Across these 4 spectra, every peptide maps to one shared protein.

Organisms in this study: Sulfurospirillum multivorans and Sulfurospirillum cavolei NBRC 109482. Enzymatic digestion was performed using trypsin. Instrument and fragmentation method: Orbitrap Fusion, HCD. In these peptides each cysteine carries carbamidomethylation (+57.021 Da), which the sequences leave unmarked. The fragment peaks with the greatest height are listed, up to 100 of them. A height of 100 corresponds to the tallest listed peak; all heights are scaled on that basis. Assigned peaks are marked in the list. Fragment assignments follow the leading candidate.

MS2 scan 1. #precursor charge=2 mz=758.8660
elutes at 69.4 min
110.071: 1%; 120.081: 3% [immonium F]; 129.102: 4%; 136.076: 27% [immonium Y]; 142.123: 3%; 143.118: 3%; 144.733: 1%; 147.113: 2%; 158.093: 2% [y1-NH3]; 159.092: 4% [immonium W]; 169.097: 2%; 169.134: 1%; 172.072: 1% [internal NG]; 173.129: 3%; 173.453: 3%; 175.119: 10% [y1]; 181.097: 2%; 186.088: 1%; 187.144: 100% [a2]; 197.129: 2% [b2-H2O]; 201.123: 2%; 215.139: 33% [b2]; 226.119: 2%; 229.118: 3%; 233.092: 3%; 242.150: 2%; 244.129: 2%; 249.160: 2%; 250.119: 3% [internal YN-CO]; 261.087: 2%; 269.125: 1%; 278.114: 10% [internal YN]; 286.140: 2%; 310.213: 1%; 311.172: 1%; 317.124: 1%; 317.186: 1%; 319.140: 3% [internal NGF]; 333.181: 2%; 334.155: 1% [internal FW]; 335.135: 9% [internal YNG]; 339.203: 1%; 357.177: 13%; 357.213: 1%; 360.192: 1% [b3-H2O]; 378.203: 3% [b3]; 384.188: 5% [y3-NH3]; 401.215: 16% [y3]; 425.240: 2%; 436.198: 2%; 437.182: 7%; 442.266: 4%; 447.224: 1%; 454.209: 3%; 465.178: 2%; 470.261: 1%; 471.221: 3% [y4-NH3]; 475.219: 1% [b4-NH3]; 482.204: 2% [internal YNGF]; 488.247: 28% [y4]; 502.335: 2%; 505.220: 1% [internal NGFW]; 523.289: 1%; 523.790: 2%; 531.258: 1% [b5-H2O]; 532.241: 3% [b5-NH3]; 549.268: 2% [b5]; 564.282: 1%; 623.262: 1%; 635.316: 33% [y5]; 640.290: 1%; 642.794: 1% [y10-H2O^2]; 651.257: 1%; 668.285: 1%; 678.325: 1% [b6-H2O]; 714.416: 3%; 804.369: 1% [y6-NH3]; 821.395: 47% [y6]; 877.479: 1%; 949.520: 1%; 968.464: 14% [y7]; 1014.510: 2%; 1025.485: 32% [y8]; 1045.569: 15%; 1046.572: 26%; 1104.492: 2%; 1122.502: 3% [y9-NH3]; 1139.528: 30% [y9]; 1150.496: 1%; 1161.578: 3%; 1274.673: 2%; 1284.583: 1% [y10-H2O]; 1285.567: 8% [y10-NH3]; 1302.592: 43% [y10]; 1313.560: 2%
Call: TIYNGFWFSPER - firm

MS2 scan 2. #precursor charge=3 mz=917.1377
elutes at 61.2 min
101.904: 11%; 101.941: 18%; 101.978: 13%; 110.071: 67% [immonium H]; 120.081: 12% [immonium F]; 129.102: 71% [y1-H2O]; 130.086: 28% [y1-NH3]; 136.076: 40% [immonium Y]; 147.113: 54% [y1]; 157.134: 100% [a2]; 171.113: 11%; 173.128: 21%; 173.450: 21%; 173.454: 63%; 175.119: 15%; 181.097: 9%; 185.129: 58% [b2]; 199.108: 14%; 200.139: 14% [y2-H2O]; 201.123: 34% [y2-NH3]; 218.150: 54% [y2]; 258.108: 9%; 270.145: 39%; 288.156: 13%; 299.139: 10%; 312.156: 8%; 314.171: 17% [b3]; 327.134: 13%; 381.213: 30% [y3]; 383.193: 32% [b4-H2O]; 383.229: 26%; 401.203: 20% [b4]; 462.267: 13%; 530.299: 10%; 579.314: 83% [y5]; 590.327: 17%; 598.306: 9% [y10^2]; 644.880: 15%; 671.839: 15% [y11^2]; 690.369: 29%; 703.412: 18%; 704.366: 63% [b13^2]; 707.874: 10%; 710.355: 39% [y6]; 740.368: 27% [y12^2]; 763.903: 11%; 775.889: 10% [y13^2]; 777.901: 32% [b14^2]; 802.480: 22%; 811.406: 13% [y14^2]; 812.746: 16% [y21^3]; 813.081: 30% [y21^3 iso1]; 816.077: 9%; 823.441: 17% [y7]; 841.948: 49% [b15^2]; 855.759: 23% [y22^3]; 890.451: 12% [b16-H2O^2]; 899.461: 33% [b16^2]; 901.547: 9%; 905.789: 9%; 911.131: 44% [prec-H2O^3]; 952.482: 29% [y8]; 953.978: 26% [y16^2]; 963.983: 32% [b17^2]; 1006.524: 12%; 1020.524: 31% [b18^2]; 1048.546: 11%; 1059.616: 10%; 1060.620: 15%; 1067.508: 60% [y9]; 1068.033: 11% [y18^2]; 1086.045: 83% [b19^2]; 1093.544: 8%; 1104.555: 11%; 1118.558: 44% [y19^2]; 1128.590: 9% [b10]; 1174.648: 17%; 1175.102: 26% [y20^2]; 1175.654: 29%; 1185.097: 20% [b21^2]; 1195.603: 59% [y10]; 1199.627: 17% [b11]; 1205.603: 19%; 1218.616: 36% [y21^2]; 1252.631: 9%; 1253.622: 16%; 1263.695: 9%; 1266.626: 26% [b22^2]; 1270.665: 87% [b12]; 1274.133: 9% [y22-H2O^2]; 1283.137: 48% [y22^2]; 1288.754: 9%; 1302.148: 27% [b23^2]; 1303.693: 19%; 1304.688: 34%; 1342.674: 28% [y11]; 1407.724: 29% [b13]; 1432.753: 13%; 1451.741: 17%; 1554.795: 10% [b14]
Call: AIESITLDREAAHFKDEIMPTYAK - firm
Apparently also in the isolation window: TPAIFVTSLNDQESLAK [z=2] - b2 199.108, b3 270.145, b4 383.229, b5 530.299, y10 1104.555, y11 1205.603, y13 1451.741

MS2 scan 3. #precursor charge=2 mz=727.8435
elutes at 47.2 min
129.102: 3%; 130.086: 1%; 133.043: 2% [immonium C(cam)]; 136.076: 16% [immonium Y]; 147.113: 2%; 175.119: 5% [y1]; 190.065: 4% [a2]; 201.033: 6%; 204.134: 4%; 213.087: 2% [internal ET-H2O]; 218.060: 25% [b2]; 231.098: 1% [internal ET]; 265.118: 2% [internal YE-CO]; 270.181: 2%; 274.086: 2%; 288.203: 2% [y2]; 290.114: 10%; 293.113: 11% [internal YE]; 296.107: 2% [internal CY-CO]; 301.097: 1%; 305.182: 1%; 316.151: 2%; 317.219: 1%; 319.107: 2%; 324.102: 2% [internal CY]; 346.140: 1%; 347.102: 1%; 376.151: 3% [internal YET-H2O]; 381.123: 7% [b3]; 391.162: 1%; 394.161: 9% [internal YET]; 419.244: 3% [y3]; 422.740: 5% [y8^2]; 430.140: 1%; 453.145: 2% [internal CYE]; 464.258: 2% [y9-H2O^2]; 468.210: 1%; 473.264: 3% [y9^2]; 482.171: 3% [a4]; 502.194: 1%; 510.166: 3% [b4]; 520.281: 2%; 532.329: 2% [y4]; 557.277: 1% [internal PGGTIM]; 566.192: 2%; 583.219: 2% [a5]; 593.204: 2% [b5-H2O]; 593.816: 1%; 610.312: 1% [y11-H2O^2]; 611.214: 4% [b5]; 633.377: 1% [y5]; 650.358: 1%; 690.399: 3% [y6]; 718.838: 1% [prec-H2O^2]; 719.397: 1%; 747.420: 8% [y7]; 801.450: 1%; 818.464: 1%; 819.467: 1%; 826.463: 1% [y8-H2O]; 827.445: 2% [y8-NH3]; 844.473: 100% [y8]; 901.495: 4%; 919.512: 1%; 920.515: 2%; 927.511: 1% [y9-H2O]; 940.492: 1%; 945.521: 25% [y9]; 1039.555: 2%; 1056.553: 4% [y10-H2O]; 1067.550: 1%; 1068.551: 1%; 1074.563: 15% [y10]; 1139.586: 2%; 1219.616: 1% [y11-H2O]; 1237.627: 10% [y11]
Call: GCYETPGGTIMLR - firm

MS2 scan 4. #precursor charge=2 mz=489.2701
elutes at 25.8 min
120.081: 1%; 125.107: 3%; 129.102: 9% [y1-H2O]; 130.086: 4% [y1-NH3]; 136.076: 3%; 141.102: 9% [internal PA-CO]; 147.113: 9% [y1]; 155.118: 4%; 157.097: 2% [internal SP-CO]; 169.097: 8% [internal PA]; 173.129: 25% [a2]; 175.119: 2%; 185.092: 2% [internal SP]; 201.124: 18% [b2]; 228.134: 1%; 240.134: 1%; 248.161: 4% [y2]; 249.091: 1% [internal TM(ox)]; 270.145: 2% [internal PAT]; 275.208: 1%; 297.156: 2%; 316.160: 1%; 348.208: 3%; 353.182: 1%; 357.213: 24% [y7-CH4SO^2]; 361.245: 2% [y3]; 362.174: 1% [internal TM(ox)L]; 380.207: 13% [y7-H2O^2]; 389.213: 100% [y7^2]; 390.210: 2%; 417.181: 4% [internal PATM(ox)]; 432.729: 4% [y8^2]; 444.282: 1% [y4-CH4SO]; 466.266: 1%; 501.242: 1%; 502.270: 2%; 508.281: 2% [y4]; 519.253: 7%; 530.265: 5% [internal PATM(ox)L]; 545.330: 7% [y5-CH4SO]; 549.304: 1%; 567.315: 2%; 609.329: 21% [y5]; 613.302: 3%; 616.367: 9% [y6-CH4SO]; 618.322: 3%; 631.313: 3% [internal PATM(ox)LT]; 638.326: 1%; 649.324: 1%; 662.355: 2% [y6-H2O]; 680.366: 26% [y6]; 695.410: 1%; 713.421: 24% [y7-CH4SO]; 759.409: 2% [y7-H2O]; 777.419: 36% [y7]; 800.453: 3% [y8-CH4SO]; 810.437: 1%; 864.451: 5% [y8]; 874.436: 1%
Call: LSPATM(ox)LTK - firm

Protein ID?
Argininosuccinate synthase (argG, A0AA86ANM8, Sulfurospirillum multivorans).

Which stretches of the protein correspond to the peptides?
LSPATMLTK (241-249), GCYETPGGTIMLR (276-288), AIESITLDREAAHFKDEIMPTYAK (292-315), TIYNGFWFSPER (316-327).

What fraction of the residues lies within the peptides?
That is 58 of 409 residues, so 14%.